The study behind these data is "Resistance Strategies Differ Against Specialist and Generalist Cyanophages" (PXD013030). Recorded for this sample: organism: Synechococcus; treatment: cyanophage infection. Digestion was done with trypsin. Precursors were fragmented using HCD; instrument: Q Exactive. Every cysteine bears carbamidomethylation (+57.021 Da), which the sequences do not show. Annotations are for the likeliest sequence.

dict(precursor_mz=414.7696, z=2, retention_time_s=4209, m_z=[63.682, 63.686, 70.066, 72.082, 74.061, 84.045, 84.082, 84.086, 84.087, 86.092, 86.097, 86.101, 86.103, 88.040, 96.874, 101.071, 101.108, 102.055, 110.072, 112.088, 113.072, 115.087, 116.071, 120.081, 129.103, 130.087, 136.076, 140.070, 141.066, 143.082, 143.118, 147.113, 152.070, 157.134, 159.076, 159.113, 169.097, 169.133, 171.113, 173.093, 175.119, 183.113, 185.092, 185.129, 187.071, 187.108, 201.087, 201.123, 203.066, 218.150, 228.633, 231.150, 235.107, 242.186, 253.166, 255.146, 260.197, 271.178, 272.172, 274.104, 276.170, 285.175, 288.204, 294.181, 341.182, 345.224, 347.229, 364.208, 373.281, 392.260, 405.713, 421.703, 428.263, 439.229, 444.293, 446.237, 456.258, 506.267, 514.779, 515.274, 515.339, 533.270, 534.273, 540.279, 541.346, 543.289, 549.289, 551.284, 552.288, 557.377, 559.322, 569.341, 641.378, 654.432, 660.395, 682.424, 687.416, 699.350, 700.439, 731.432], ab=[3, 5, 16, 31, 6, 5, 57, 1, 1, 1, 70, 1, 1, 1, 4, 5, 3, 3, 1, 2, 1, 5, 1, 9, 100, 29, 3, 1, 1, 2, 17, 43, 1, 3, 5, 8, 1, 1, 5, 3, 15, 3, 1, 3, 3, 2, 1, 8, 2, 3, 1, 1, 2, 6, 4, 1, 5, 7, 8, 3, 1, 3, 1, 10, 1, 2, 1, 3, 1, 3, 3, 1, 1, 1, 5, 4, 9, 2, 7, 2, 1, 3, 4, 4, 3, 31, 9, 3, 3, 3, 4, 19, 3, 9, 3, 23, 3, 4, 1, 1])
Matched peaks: 147.113 [y1] | 260.197 [y2] | 373.281 [y3] | 456.258 [b4] | 228.633 [b4 2+] | 569.341 [b5] | 285.175 [b5 2+] | 682.424 [b6] | 129.103 [y1-H2O] | 130.087 [y1-NH3] | 242.186 [y2-H2O] | 439.229 [b4-NH3] | 276.170 [b5-H2O 2+] | 428.263 [a4] | 541.346 [a5] | 654.432 [a6] | 84.045 [imm(E-H2O)] | 84.082 [imm(K-NH3)] | 86.097 [imm(L/I)] | 101.108 [imm(K)] | 102.055 [imm(E)] | 112.088 [imm(R-NH3)]
Peptide call: GRLEILK
Conf.: 50%
Runners-up: GLRQ[Deamidated]LLK [5%]; RLADLLK [5%]; something unlisted [40%]
The fragments do not clearly separate these candidates.
Precursor neutral mass: 827.525 Da